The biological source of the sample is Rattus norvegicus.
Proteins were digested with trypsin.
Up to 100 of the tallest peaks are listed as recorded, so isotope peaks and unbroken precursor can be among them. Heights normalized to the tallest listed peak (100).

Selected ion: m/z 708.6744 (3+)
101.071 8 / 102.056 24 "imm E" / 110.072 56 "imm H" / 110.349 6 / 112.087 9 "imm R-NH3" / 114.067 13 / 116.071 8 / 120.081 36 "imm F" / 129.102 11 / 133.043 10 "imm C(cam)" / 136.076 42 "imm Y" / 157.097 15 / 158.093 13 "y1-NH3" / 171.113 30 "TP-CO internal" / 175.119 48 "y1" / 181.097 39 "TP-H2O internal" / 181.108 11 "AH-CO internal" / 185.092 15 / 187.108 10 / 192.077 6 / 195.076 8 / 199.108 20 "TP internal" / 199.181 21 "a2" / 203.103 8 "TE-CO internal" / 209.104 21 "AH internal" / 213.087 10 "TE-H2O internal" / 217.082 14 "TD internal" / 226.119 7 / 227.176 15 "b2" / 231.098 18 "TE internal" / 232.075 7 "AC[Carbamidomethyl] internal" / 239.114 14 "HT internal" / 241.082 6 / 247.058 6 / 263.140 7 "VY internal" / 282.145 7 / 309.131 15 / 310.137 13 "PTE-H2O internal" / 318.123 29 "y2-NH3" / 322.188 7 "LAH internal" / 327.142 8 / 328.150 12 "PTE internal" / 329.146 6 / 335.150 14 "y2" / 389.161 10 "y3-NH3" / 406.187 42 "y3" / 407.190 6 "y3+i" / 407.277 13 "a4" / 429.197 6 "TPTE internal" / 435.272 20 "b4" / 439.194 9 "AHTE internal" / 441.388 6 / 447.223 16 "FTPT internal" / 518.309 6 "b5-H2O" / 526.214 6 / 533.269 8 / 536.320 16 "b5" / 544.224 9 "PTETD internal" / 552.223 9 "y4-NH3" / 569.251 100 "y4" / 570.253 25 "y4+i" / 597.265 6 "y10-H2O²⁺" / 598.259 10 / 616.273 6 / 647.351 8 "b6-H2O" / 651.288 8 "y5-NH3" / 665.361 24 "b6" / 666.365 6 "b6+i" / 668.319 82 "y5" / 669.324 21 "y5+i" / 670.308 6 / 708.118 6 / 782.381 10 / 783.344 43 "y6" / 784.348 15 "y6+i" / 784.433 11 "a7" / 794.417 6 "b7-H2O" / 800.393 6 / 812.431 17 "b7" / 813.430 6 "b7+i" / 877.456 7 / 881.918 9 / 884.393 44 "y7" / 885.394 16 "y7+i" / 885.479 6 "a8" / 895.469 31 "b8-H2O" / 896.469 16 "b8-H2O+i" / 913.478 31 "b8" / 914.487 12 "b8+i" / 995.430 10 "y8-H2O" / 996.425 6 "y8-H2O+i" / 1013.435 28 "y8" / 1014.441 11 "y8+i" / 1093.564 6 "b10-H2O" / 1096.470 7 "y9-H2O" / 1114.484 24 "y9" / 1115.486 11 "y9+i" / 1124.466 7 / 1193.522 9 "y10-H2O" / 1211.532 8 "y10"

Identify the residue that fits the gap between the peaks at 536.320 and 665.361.
Observed difference: 129.041. Matching residue: glutamate (E). Residue mass: 129.043.

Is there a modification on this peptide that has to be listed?
Yes, the peptide bears carbamidomethylation on C17.

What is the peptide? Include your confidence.
ILAHTEFTPTETDVYAC[Carbamidomethyl]R, confident